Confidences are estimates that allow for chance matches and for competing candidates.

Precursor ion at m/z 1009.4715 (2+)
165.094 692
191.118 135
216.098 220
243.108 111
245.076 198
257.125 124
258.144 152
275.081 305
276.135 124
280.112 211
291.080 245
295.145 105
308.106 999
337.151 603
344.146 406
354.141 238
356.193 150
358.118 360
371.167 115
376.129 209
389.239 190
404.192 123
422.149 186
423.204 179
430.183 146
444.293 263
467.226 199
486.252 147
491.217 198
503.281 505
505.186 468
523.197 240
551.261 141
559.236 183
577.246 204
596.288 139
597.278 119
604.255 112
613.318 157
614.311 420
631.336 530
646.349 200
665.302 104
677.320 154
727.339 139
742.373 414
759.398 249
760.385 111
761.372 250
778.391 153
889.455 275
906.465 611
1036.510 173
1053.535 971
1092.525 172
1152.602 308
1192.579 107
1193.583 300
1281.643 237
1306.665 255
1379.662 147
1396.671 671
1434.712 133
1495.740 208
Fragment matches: y3 +LEK = 389.24, y4 +N = 503.28, y5 +Q = 631.34, y6 +Q = 759.40, y7 +F = 906.47, y8 +F = 1053.54, y9 +V = 1152.60, y10 +E = 1281.64, y11 +D = 1396.67, y12 +V = 1495.74, b2 +FC[Carbamidomethyl] = 308.11, b3 +N = 422.15, b4 +T = 523.20, y2-H2O = 258.14, y4-NH3 = 486.25, y5-NH3 = 614.31, y6-NH3 = 742.37, y8-NH3 = 1036.51, b4-H2O = 505.19, b5-H2O = 604.26, a2 = 280.11, NT internal = 216.10, QN internal = 243.11, DE internal = 245.08, QQ internal = 257.13, C[Carbamidomethyl]N internal = 275.08, FQ internal = 276.14, FF internal = 295.15, VDE internal = 344.15, QNL internal = 356.19, C[Carbamidomethyl]NT-H2O internal = 358.12, QQN internal = 371.17, C[Carbamidomethyl]NT internal = 376.13, FQQ internal = 404.19, FFQ internal = 423.20, FFQQ internal = 551.26
Proposed peptides:
* FC[Carbamidomethyl]NTVDEVFFQQNLEK - confident
Modified residues: carbamidomethylation on C2 | Formula: C90H132N22O29S | Mass error: +1.6 ppm | Explained intensity: 64% | Backbone bonds with an ion: 12 of 15 | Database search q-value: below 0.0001 | Residues whose order the peaks leave open: F1-C2, L14-K16

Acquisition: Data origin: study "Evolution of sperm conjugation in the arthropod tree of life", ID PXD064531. The sample: organism: Cuerna striata; material: spermatostyles (pooled from several males); extract: SDS-PAGE gel slice, in-gel tryptic digest; fraction: gel slice 2. The protein sample was treated with trypsin for digestion. The mass spectrometer used for acquisition was Orbitrap Fusion Lumos.